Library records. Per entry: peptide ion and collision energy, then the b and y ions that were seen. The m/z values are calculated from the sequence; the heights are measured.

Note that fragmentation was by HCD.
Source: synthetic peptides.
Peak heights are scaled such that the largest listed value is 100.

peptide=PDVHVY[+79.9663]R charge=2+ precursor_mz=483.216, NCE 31
1) 175.119   12 [y(1)]
2) 213.087   88 [b(2)]
3) 312.155   18 [b(3)]
4) 327.642   99 [y(4)++]
5) 377.176   79 [y(5)++]
6) 396.160   1 [b(6)++]
7) 418.149   35 [y(2)]
8) 434.689   39 [y(6)++]
9) 449.214   14 [b(4)]
10) 517.217   92 [y(3)]
11) 548.283   4 [b(5)]
12) 654.276   100 [y(4)]
13) 753.344   39 [y(5)]
14) 791.312   2 [b(6)]
15) 868.371   32 [y(6)]

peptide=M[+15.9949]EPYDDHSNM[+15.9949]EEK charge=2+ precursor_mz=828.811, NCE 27
1) 147.113   3 [y(1)]
2) 276.155   5 [y(2)]
3) 277.085   15 [b(2)]
4) 405.198   1 [y(3)]
5) 537.201   1 [b(4)]
6) 560.714   1 [y(9)++]
7) 652.228   3 [b(5)]
8) 666.276   3 [y(5)]
9) 690.772   100 [y(11)++]
10) 753.308   5 [y(6)]
11) 755.294   3 [y(12)++]
12) 767.255   3 [b(6)]
13) 890.367   8 [y(7)]
14) 904.314   3 [b(7)]
15) 1005.394   8 [y(8)]
16) 1105.389   3 [b(9)]
17) 1120.421   7 [y(9)]
18) 1252.425   3 [b(10)]
19) 1283.484   3 [y(10)]
20) 1380.537   24 [y(11)]
21) 1510.510   3 [b(12)]

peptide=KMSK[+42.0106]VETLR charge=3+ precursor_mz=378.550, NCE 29
1) 175.119   49 [y(1)]
2) 259.144   7 [b(4)++]
3) 260.143   10 [b(2)]
4) 288.203   17 [y(2)]
5) 347.175   13 [b(3)]
6) 389.251   73 [y(3)]
7) 517.280   62 [b(4)]
8) 518.293   100 [y(4)]
9) 616.349   13 [b(5)]
10) 617.362   20 [y(5)]
11) 745.391   1 [b(6)]
12) 874.499   1 [y(7)]

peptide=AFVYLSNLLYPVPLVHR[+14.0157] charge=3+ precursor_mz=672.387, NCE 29
1) 189.135   4 [y(1)]
2) 219.113   49 [b(2)]
3) 318.181   11 [b(3)]
4) 318.203   16 [y(5)++]
5) 326.194   3 [y(2)]
6) 416.264   7 [y(7)++]
7) 425.262   4 [y(3)]
8) 481.245   4 [b(4)]
9) 497.795   10 [y(8)++]
10) 538.346   2 [y(4)]
11) 594.329   3 [b(5)]
12) 635.399   57 [y(5)]
13) 711.417   5 [y(12)++]
14) 734.467   4 [y(6)]
15) 767.959   5 [y(13)++]
16) 795.404   2 [b(7)]
17) 831.520   100 [y(7)]
18) 849.490   9 [y(14)++]
19) 899.025   5 [y(15)++]
20) 908.488   9 [b(8)]
21) 994.583   37 [y(8)]
22) 1021.572   3 [b(9)]
23) 1107.667   13 [y(9)]
24) 1184.635   2 [b(10)]
25) 1220.751   1 [y(10)]

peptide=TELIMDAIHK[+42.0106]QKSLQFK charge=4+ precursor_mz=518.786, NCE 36
1) 147.113   28 [y(1)]
2) 231.098   100 [b(2)]
3) 294.181   34 [y(2)]
4) 344.182   6 [b(3)]
5) 422.240   7 [y(3)]
6) 535.324   6 [y(4)]
7) 593.341   61 [y(9)++]
8) 622.356   16 [y(5)]
9) 649.883   14 [y(10)++]
10) 661.842   6 [b(11)++]
11) 685.401   23 [y(11)++]
12) 742.915   38 [y(12)++]
13) 808.435   77 [y(13)++]
14) 864.977   8 [y(14)++]
15) 878.509   18 [y(7)]
16) 1048.615   27 [y(8)]
17) 1185.674   20 [y(9)]

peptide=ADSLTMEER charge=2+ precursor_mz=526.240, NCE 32
1) 175.119   9 [y(1)]
2) 187.071   22 [b(2)]
3) 274.103   20 [b(3)]
4) 304.162   15 [y(2)]
5) 433.204   12 [y(3)]
6) 488.235   1 [b(5)]
7) 564.245   32 [y(4)]
8) 665.292   100 [y(5)]
9) 778.376   18 [y(6)]
10) 865.408   32 [y(7)]
11) 980.435   5 [y(8)]

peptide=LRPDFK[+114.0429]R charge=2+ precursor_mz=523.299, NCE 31
1) 175.119   20 [y(1)]
2) 270.192   33 [b(2)]
3) 388.706   22 [y(5)++]
4) 417.257   2 [y(2)]
5) 436.243   3 [b(6)++]
6) 466.757   6 [y(6)++]
7) 482.272   37 [b(4)]
8) 564.325   44 [y(3)]
9) 629.341   5 [b(5)]
10) 679.352   4 [y(4)]
11) 776.405   100 [y(5)]
12) 871.478   13 [b(6)]

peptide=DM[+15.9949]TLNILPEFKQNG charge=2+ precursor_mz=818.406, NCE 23
1) 190.082   3 [y(2)]
2) 263.070   9 [b(2)]
3) 318.141   4 [y(3)]
4) 364.117   11 [b(3)]
5) 446.236   11 [y(4)]
6) 477.201   7 [b(4)]
7) 591.244   9 [b(5)]
8) 593.304   7 [y(5)]
9) 704.328   36 [b(6)]
10) 722.347   2 [y(6)]
11) 723.869   2 [b(12)++]
12) 780.890   5 [b(13)++]
13) 817.412   31 [b(7)]
14) 819.400   100 [y(7)]
15) 932.484   33 [y(8)]
16) 1043.508   1 [b(9)]
17) 1045.568   7 [y(9)]
18) 1159.611   16 [y(10)]
19) 1190.576   2 [b(10)]
20) 1272.695   3 [y(11)]
21) 1373.742   2 [y(12)]